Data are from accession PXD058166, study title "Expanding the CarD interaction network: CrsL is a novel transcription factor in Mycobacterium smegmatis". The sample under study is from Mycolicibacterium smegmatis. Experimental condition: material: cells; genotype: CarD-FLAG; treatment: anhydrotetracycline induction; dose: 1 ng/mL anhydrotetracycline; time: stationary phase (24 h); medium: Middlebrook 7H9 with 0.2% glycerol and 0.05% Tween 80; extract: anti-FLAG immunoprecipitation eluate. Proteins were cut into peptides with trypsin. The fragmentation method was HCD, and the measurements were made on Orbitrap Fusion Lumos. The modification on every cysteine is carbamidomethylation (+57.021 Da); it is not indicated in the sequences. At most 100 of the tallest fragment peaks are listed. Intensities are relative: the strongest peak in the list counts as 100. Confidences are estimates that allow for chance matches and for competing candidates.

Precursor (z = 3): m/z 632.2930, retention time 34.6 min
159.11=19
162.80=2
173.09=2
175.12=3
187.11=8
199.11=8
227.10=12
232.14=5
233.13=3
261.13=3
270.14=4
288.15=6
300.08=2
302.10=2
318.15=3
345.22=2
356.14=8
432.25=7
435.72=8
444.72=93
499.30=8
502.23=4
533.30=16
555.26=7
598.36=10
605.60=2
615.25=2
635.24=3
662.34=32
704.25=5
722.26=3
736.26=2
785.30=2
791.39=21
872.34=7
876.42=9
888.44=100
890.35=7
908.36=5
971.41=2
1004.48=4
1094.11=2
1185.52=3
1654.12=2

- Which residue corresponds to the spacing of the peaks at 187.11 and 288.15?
  The gap equals 101.04 and corresponds to threonine (T), which has a residue mass of 101.05.

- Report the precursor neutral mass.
  With 1.00728 as the proton mass, (m/z − 1.00728) × 3 = 1893.857 Da.

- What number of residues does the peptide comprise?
  18 residues long.

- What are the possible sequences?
  SVTMTADDSVPEETSIGR [99%]

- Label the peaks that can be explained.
  888.44: y8
444.72: y8(2+)
662.34: y6
791.39: y7
159.11: a2
533.30: y5
227.10: internal PE
435.72: y8-H2O(2+)
187.11: b2
199.11: internal PE-CO
356.14: internal PEE
432.25: y4
890.35: b9-H2O
288.15: b3
232.14: y2
908.36: b9
502.23: b5-H2O
270.14: b3-H2O
175.12: y1
345.22: y3
302.10: internal ADD
173.09: internal TA